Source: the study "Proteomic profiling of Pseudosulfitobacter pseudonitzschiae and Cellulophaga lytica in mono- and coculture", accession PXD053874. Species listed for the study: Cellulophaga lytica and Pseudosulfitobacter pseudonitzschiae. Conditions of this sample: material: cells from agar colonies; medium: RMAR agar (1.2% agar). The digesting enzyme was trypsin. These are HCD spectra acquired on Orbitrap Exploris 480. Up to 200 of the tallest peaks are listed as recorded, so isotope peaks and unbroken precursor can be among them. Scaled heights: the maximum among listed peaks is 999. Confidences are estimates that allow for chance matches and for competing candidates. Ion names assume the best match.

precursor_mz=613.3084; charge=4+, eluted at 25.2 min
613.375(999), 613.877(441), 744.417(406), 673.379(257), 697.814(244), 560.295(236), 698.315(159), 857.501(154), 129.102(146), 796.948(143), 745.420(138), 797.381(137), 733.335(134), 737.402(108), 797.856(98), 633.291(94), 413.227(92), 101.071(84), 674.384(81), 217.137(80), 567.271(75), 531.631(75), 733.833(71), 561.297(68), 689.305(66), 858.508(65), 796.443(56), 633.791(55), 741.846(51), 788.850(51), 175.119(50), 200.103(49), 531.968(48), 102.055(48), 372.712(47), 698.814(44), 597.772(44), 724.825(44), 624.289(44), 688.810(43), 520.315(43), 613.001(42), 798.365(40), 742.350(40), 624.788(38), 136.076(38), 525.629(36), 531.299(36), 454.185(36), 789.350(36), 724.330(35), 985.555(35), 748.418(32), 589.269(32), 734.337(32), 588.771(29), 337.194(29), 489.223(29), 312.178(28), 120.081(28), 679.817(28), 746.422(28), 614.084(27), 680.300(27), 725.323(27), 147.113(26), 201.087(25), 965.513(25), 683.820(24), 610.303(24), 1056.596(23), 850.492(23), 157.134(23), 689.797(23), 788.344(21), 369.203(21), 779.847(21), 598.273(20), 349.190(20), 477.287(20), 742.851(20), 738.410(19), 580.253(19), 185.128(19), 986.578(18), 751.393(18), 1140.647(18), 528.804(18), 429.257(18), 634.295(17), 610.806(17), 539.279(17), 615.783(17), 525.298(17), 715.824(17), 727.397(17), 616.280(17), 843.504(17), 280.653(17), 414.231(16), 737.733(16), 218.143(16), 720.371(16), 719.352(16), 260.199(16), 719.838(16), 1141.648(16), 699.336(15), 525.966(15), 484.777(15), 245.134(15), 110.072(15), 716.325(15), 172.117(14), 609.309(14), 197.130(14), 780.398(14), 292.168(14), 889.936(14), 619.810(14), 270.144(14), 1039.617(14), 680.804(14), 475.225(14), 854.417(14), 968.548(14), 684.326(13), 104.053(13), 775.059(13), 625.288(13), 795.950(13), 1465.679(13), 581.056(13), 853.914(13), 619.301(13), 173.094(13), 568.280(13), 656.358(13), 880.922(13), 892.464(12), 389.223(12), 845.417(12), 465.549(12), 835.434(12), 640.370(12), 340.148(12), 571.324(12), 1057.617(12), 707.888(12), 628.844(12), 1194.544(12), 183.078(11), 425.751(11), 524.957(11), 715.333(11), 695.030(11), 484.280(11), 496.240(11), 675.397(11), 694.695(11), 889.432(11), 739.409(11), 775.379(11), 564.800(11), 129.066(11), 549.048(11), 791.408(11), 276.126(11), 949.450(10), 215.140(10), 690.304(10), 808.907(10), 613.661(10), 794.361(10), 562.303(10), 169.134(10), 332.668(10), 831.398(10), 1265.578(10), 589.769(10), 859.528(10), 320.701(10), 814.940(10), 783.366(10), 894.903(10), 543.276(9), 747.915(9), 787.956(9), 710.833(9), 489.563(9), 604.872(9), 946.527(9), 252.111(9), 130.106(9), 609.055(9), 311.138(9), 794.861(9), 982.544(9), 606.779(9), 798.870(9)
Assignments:
744.417 → y(6)
673.379 → y(5)
697.814 → b(13)^2
560.295 → y(4)
698.315 → b(13)^2 iso1
857.501 → y(7)
745.420 → y(6) iso1
733.335 → b(14)^2
633.291 → b(12)^2
413.227 → y(3)
101.071 → immonium Q
674.384 → y(5) iso1
733.833 → b(14)^2 iso1
561.297 → y(4) iso1
689.305 → b(13)-17^2
858.508 → y(7) iso1
633.791 → b(12)^2 iso1
788.850 → b(15)-17^2
175.119 → y(1)
200.103 → int AQ
102.055 → immonium E
372.712 → y(6)^2
698.814 → b(13)^2 iso2
597.772 → b(11)^2
724.825 → b(14)-17^2
624.289 → b(12)-18^2
688.810 → b(13)-18^2
624.788 → b(12)-18^2 iso1
136.076 → immonium Y
789.350 → b(15)-17^2 iso1
724.330 → b(14)-18^2
985.555 → y(8)
589.269 → b(11)-17^2
734.337 → b(14)^2 iso2
588.771 → b(11)-18^2
337.194 → y(5)^2
489.223 → b(14)^3
312.178 → y(2)
120.081 → immonium F
746.422 → y(6) iso2
725.323 → b(14)-17^2 iso1
201.087 → int AE
1056.596 → y(9)
157.134 → int IA-28
598.273 → b(11)^2 iso1
349.190 → b(3)
477.287 → b(4)
185.128 → int IA
751.393 → y(14)^2
528.804 → y(9)^2
429.257 → y(7)^2
634.295 → b(12)^2 iso2
727.397 → y(6)-17
280.653 → y(4)^2
414.231 → y(3) iso1
720.371 → b(6)
484.777 → y(8)-17^2
110.072 → immonium H
609.309 → precursor-17^4 iso1
292.168 → b(2)
889.936 → b(17)^2 iso1
475.225 → b(8)^2
854.417 → b(16)^2 iso1
968.548 → y(8)-17
625.288 → b(12)-18^2 iso2
1465.679 → b(14)
853.914 → b(16)^2
173.094 → int TA
656.358 → y(5)-17
880.922 → b(17)-17^2
465.549 → b(13)^3
707.888 → y(13)^2
628.844 → y(11)^2
1194.544 → b(11)
183.078 → int AE-18
484.280 → y(8)-18^2
889.432 → b(17)^2
949.450 → b(8)
808.907 → y(15)^2
562.303 → y(4) iso2
1265.578 → b(12)
589.769 → b(11)-17^2 iso1
543.276 → y(4)-17
609.055 → precursor-17^4
ID: KYGKNENDSGTAEAQIALFTHR, 99%
Modifications: none; Calculated mass: 2449.1986 Da; Intensity explained: 49%; Backbone bonds with an ion: 18 of 21; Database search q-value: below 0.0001; Protein match: Small ribosomal subunit protein uS15 (rpsO, F0RB85); Protein's organism: Cellulophaga lytica; Measured neutral mass: 2449.204 Da
Another precursor seems to contribute: AMHNLPSNNDDDYDLPYKMAK, charge 4, m/z 613.78; its peaks: y(1) 147.113, b(4) 454.185, b(5) 567.271, y(6) 737.402, y(7) 850.492, y(8) 965.513